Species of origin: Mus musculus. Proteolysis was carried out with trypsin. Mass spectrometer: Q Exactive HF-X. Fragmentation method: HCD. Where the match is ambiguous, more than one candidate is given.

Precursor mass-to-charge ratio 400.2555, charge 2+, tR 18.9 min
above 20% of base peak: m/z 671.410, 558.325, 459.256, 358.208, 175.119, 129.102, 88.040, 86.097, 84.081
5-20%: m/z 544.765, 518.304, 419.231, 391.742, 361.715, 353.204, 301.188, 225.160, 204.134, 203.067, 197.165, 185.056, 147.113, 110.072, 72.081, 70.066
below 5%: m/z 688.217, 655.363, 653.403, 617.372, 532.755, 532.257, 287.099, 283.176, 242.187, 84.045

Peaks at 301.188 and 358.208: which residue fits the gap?
Taking the difference yields 57.020, in agreement with glycine (G), residue mass 57.021.

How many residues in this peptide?
It contains 8 residues.

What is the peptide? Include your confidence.
KLVTGPGK
Reliability: very high

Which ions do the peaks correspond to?
147.113 [y1], 204.134 [y2], 301.188 [y3], 358.208 [y4], 459.256 [y5], 558.325 [y6], 671.410 [y7], 242.187 [b2], 653.403 [b7], 129.102 [y1-H2O], 283.176 [y3-H2O], 225.160 [b2-NH3], 391.742 [prec-NH3++], 70.066 [P immonium], 72.081 [V immonium], 84.081 [K-NH3 immonium], 86.097 [L/I immonium]

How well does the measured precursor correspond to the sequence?
Taking 400.2554 as the calculated m/z, the error equals +0.1 ppm.

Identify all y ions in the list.
y1, y2, y3, y4, y5, y6 and y7.

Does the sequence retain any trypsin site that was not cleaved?
Missed cleavage count: 1; located after K1.

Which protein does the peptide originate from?
Twinkle mtDNA helicase (Twnk, Q8CIW5), residues 594 to 601; the same sequence is also encoded elsewhere (other genes: 1).